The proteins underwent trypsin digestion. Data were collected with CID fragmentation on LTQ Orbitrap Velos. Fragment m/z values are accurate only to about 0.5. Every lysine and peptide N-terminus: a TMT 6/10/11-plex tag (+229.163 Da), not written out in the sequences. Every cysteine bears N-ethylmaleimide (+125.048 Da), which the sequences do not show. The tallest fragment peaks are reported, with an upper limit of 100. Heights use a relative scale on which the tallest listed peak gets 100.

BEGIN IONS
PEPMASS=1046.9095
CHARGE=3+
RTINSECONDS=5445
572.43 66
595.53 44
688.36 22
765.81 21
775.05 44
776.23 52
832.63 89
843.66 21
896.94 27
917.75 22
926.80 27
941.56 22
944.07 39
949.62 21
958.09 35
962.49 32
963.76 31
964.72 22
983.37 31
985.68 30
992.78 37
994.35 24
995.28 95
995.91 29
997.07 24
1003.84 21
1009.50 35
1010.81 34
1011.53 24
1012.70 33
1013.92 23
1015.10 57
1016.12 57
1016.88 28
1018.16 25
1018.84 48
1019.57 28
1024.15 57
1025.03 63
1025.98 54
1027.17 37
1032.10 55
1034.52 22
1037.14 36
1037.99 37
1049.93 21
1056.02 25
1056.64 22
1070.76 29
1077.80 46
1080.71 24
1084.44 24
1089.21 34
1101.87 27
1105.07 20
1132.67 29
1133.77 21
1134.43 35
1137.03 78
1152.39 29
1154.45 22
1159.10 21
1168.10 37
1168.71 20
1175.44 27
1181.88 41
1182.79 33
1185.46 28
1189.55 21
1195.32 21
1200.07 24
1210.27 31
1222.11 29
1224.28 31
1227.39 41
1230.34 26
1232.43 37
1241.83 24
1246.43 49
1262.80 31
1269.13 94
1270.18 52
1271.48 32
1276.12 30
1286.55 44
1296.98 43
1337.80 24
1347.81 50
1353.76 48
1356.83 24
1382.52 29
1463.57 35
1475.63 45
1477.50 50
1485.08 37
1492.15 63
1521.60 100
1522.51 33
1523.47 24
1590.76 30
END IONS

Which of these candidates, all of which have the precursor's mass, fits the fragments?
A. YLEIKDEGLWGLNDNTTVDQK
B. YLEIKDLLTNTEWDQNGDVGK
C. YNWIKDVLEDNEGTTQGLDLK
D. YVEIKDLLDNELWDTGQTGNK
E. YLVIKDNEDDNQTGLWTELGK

E, which is YLVIKDNEDDNQTGLWTELGK.

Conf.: high
What each peak is:
mz,ion
776.23,y5
962.49,y6
1132.67,y8
1475.63,y11
1590.76,y12
775.05,b9++
832.63,b10++
1089.21,b15++
1353.76,b19++
1382.52,b20++
1133.77,y8 isotope